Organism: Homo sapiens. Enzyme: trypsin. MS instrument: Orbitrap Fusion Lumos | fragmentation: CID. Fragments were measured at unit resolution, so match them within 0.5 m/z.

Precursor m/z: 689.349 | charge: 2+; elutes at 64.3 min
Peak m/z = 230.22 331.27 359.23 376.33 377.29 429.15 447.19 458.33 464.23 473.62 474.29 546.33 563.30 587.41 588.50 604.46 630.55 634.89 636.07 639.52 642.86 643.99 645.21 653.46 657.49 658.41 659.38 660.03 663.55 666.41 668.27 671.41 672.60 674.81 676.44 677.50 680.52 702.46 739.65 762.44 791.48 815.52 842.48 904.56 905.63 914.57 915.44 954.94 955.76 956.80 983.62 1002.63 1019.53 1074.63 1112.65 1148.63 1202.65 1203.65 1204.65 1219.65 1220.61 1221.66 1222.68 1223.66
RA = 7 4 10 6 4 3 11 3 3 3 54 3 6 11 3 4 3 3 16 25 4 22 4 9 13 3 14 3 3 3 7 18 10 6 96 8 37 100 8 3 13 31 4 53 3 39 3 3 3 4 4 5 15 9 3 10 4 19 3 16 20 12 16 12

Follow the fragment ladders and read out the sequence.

A precursor at m/z 689.349 with charge 2+ means a neutral mass of 1376.683 Da.

Start at 19.018 (water plus a proton) and follow the y series from the C-terminus:
y? 464.23: +445.21 = residues left unassigned
y? 563.30: +99.07 = V
y? 676.44: +113.14 = L/I
y? 791.48: +115.04 = D
y? 904.56: +113.08 = L/I
y? 1019.53: +114.97 = D
The whole peptide (MH+) lies 358.16 above the last y ion, matching E with the terminal +229.16

b ions: N-terminus first, starting mass one proton (1.007):
b1 359.23: +358.22 = E with the terminal +229.16
b2 474.29: +115.06 = D
b3 587.41: +113.12 = L/I
b4 702.46: +115.05 = D
b5 815.52: +113.06 = L/I
b6 914.57: +99.05 = V
b7 1074.63: +160.06 = C(+57.02)
b8 1203.65: +129.02 = E
From the last b ion to the whole peptide (MH+, less water): 156.03 = R

So the match is [TMT6plex]-EDLDIVC[Carbamidomethyl]ER, and its mass works out to 1376.681 Da. The steps do not tell L from I, so the letters chosen there are not shown by the ladders.

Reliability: firm
Peak annotations:
m/z 331.27: a(1)
m/z 359.23: b(1)
m/z 447.19: y(3)-17
m/z 464.23: y(3)
m/z 474.29: b(2)
m/z 546.33: y(4)-17
m/z 563.30: y(4)
m/z 587.41: b(3)
m/z 588.50: b(3) 13C
m/z 659.38: y(5)-17
m/z 676.44: y(5)
m/z 677.50: y(5) 13C
m/z 680.52: parent-18(2+)
m/z 702.46: b(4)
m/z 791.48: y(6)
m/z 815.52: b(5)
m/z 904.56: y(7)
m/z 905.63: y(7) 13C
m/z 914.57: b(6)
m/z 915.44: b(6) 13C
m/z 1019.53: y(8)
m/z 1074.63: b(7)
m/z 1203.65: b(8)
m/z 1204.65: b(8) 13C